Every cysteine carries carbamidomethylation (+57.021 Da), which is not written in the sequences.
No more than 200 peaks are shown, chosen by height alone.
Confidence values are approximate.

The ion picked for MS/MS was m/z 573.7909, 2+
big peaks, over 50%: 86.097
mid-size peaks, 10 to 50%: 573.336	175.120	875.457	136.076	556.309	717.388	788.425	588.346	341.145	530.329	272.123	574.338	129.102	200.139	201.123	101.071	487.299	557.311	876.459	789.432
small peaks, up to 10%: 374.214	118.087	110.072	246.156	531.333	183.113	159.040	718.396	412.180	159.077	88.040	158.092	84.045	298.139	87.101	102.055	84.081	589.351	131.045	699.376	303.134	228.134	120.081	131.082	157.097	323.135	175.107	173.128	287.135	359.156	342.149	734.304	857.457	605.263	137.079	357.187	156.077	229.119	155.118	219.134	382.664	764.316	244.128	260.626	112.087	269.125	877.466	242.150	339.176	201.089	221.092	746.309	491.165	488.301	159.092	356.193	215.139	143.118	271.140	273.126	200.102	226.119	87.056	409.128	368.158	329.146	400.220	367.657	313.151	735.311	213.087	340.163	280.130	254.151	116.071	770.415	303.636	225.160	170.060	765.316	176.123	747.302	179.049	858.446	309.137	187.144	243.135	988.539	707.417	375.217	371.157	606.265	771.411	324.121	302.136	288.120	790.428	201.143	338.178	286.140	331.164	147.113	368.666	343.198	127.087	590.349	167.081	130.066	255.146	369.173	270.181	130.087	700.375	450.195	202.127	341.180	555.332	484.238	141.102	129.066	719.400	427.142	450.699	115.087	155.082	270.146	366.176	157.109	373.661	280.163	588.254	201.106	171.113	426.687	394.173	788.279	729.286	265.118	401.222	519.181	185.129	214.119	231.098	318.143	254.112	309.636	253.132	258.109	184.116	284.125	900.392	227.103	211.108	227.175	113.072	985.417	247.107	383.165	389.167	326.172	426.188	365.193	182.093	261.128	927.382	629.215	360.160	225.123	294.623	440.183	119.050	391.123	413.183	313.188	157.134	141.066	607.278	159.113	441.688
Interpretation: (carb)-DLSAETLQAR (very strong, 99%)
Calculated monoisotopic mass: 1145.5677 Da
Mass error: -0.4 ppm
Share of listed intensity explained: 55%
Cleavages seen: 9 of 9
Protein's organism: Homo sapiens
Measured neutral mass: 1145.567 Da
Explained peaks: 84.045 [imm. E-H2O] | 86.097 [imm. L/I] | 87.101 [imm. L/I 13C] | 88.040 [imm. D] | 101.071 [imm. Q] | 102.055 [imm. E] | 112.087 [imm. R-NH3] | 131.045 [a1] | 131.082 [int. SA-CO] | 141.066 [int. SA-H2O] | 157.109 [y1-H2O] | 158.092 [y1-NH3] | 159.040 [b1] | 159.077 [int. SA] | 173.128 [int. LS-CO] | 175.120 [y1] | 176.123 [y1 13C] | 183.113 [int. LS-H2O] | 184.116 [int. LS-H2O 13C] | 187.144 [int. TL-CO] | 200.102 [int. QA] | 201.089 [int. AE] | 201.106 [int. QA 13C] | 201.123 [int. LS] | 202.127 [int. LS 13C] | 213.087 [int. ET-H2O] | 215.139 [int. TL] | 231.098 [int. ET] | 242.150 [int. LQ] | 244.128 [a2] | 246.156 [y2] | 254.112 [b2-H2O] | 272.123 [b2] | 273.126 [b2 13C] | 284.125 [int. AET-H2O] | 288.120 [int. SAE] | 302.136 [int. AET] | 313.188 [int. LQA] | 331.164 [a3] | 341.145 [b3-H2O] | 342.149 [b3-H2O 13C] | 343.198 [int. TLQ] | 357.187 [y3-NH3] | 359.156 [b3] | 360.160 [b3 13C] | 374.214 [y3] | 375.217 [y3 13C] | 389.167 [int. SAET] | 412.180 [b4-H2O] | 413.183 [b4-H2O 13C] | 487.299 [y4] | 488.301 [y4 13C] | 588.346 [y5] | 589.351 [y5 13C] | 590.349 [y5 13C2] | 699.376 [y6-H2O] | 700.375 [y6-H2O 13C] | 717.388 [y6] | 718.396 [y6 13C] | 719.400 [y6 13C2] | 770.415 [y7-H2O] | 788.425 [y7] | 789.432 [y7 13C] | 790.428 [y7 13C2] | 875.457 [y8] | 876.459 [y8 13C] | 877.466 [y8 13C2] | 988.539 [y9]

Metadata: Organism(s): Homo sapiens. Experimental condition: material: lung tissue; clinical group: lung squamous cell carcinoma tumor; method: label-free LC-MS/MS, Q Exactive, basic reversed-phase fractionation; fraction: bRPLC fraction 02. Fragmentation was done with HCD.